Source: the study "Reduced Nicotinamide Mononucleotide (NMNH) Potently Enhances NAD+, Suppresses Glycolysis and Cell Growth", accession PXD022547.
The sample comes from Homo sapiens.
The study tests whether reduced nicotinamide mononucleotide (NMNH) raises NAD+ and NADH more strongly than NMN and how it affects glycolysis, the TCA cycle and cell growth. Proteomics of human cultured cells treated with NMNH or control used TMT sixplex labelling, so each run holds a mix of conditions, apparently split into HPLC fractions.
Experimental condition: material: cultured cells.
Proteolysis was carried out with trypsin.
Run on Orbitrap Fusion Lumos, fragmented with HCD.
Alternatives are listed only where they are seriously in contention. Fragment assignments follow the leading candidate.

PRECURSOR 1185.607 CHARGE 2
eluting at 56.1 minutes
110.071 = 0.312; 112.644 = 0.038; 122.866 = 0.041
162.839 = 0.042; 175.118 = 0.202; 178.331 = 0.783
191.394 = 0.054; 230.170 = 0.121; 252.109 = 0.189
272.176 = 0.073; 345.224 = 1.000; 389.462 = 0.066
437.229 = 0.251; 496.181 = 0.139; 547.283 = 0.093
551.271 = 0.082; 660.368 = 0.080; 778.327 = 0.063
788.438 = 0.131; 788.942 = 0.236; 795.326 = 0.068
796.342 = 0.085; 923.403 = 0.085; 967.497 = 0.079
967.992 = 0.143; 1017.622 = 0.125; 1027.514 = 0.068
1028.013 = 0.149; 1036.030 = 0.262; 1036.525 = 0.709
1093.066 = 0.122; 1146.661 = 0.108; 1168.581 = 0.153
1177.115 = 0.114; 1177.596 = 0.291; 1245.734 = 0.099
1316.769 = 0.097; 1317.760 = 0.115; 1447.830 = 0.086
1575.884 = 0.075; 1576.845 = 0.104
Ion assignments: 175.12 -> y(1) +R | 345.22 -> y(3) +GI | 547.28 -> y(5) +SD | 660.37 -> y(6) +L | 1017.62 -> y(7) +K(+229.16) | 1146.66 -> y(8) +E | 1245.73 -> y(9) +V | 1316.77 -> y(10) +A | 1447.83 -> y(11) +M | 1575.88 -> y(12) +Q | 788.44 -> y(12) 2+ | 967.50 -> y(15) 2+ +NED | 1036.03 -> y(16) 2+ +H | 437.23 -> b(3) +WLH | 551.27 -> b(4) +N | 923.40 -> b(7) +EDQ | 1027.51 -> y(16)-NH3 2+ | 272.18 -> a(2) | 252.11 -> internal HN | 496.18 -> internal HNED | 110.07 -> immonium H | 230.17 -> intact tag | 788.94 -> y(12) 2+ isotope | 967.99 -> y(15) 2+ isotope | 1028.01 -> y(16)-NH3 2+ isotope
Likeliest peptide: WLHNEDQMAVEK(+229.16)LSDGIR - confident, 99%
Molecular formula: C100[13C]4H165N28[15N]O32S | Explained intensity: 60% | Bond coverage: 13 of 17 | Taxon: Homo sapiens | Precursor neutral mass: 2369.199 Da